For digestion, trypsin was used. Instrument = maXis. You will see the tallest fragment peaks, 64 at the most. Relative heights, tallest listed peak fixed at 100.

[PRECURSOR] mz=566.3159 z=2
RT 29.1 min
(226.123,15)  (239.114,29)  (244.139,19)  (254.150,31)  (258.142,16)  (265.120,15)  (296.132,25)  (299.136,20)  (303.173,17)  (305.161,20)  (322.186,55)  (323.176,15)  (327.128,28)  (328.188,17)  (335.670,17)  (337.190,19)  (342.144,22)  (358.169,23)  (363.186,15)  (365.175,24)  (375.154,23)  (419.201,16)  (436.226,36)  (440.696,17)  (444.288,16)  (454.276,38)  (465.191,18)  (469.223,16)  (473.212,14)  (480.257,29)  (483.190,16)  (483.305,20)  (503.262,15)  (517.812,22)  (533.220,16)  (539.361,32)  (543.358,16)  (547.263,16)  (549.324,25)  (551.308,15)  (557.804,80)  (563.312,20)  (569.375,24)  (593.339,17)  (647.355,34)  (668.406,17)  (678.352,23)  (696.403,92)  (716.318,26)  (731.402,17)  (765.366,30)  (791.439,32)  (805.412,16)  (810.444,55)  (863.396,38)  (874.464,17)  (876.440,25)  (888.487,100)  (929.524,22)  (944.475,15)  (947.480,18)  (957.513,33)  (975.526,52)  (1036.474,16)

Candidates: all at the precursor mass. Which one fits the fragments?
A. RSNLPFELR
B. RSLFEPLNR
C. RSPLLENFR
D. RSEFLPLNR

The answer is C.

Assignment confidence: 0.99
Assignments: 888.487 y7, 696.403 b6, 557.804 p-NH3²⁺, 322.186 y2, 810.444 b7, 975.526 y8, 454.276 b4, 436.226 y3, 957.513 b8, 791.439 y6, 678.352 y5, 305.161 y2-NH3, 244.139 b2, 668.406 a6, 547.263 y4-H2O, 419.201 y3-NH3